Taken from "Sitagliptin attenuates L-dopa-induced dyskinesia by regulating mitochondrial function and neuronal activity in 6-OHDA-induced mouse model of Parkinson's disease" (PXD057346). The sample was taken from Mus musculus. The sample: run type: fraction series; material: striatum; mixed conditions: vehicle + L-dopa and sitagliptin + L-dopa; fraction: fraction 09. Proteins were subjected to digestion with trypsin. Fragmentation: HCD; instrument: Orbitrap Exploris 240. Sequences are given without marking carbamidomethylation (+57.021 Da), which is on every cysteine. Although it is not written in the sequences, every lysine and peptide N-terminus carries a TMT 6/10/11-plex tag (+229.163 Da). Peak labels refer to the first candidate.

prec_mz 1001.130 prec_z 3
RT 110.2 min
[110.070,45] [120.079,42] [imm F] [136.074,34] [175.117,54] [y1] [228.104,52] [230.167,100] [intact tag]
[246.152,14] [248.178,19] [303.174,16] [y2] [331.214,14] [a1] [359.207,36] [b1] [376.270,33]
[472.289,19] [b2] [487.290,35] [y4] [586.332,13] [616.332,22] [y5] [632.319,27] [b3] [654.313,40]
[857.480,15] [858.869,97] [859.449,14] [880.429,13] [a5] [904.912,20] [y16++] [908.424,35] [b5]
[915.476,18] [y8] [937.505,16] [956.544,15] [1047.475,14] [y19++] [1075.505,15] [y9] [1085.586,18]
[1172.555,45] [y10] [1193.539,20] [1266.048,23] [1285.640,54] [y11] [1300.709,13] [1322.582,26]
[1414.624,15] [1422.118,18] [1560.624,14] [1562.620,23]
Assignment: ELCFEVGEGESLDLPCGLEEAIQR with a sodium ion in place of a proton (+21.982 Da) (unlocalised), probability 0.90
Protein: Peptidyl-prolyl cis-trans isomerase FKBP4 (Fkbp4, P30416)
Protein positions: 187-210
Organism: Mus musculus
Observed mass: 3000.368 Da